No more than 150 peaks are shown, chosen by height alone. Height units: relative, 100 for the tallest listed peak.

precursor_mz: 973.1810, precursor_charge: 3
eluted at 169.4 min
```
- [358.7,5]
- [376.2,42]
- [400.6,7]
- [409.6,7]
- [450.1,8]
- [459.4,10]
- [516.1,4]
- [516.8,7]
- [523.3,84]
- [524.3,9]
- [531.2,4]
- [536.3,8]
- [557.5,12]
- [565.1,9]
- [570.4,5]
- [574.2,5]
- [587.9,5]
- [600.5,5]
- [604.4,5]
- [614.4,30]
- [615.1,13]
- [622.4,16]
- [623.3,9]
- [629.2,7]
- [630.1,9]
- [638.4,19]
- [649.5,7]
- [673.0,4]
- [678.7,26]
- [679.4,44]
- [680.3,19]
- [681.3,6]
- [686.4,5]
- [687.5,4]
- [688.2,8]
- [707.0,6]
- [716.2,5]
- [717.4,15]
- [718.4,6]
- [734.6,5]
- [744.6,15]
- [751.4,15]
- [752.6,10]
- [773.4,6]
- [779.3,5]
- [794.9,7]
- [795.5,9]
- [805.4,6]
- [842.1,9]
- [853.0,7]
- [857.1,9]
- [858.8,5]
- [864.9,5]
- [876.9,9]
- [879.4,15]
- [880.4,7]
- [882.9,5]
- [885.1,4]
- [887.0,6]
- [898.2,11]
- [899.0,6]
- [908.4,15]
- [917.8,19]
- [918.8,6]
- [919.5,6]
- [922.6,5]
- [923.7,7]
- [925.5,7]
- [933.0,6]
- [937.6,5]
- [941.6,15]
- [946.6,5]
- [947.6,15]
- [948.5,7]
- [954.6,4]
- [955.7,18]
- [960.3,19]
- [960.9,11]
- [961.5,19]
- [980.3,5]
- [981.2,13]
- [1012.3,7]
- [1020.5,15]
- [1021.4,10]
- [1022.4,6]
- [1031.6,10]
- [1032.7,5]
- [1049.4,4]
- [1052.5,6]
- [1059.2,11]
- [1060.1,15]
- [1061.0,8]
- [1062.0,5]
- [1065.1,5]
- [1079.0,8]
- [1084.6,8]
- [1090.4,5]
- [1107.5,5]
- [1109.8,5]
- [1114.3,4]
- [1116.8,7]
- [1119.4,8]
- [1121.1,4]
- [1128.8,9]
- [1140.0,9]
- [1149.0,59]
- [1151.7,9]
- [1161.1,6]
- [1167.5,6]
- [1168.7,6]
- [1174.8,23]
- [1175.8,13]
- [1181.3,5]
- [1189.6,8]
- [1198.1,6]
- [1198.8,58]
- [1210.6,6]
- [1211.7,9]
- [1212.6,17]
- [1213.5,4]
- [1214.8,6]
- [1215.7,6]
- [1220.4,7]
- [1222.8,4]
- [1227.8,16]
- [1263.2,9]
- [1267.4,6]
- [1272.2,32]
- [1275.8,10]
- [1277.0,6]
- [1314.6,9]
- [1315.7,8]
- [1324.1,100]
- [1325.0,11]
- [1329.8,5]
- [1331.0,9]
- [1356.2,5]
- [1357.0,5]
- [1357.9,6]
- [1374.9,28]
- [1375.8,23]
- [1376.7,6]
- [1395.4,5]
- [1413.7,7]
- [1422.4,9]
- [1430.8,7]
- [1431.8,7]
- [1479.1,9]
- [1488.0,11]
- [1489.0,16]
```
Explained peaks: 376.2 y1 | 523.3 y2 | 622.4 y3 | 751.4 y4 | 879.4 y5 | 1214.8 y8 | 1329.8 y9 | 1430.8 y10 | 557.5 b3 | 686.4 b4 | 947.6 b6 | 1374.9 b11 | 744.6 b12^2+ | 1149.0 b19^2+ | 524.3 y2 13C | 880.4 y5 13C | 948.5 b6 13C | 1215.7 y8 13C | 1375.8 b11 13C | 1431.8 y10 13C
Candidate: [TMT6plex]-DLVEC[Carbamidomethyl]TGGLTVLTDSFTQEVFK[TMT6plex]
Certainty: confident, 99%
Other contenders: none close
Calculated mass: 2916.5196 Da
Mass error: +0.5 ppm
Share of listed intensity explained: 23%
Bonds covered: 12 of 21
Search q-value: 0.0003
Neutral mass: 2916.521 Da
Residues the ladder does not order: D1-V3, C5-T6, G7-V11, S15-T17

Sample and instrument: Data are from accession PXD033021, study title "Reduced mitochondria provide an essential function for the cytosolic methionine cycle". Sample origin: Paratrimastix pyriformis. Experimental condition: material: cells; tmt channels: differential centrifugation subcellular fractions (LOPIT). Protein cleavage by trypsin. Fragment spectra were generated by CID and measured on Orbitrap Fusion. Expect fragment mass errors of up to 0.5 m/z.